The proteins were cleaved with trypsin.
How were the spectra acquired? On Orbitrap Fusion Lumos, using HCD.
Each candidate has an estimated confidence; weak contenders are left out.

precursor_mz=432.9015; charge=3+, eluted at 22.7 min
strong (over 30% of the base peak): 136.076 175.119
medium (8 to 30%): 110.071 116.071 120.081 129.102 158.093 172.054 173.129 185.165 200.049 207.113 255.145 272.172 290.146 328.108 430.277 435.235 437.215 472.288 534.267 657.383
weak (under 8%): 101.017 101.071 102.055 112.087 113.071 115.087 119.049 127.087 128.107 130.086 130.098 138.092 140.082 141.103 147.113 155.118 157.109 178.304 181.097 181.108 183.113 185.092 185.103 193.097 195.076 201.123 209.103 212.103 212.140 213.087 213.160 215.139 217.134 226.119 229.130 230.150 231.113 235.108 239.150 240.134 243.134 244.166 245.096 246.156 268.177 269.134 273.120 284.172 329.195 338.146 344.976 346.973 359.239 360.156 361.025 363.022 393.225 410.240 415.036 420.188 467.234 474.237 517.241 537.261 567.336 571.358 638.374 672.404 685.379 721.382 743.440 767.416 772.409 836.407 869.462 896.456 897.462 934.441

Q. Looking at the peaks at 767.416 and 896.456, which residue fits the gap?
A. The residue matching the gap of 129.040 is glutamate (E), residue mass 129.043.

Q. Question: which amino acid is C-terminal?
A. It is arginine (R).

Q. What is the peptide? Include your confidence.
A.
  VTSLEEAHALAR: confident, 99%

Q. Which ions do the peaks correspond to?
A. 175.119 (y(1)); 246.156 (y(2)); 359.239 (y(3)); 430.277 (y(4)); 567.336 (y(5)); 284.172 (y(5)^2); 638.374 (y(6)); 767.416 (y(7)); 896.456 (y(8)); 201.123 (b(2)); 157.109 (y(1)-H2O); 158.093 (y(1)-NH3); 229.130 (y(2)-NH3); 183.113 (b(2)-H2O); 173.129 (a(2)); 338.146 (int(EAH)); 393.225 (int(AHAL)); 102.055 (immonium E); 110.071 (immonium H); 112.087 (immonium R-NH3)

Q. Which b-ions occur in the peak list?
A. b2.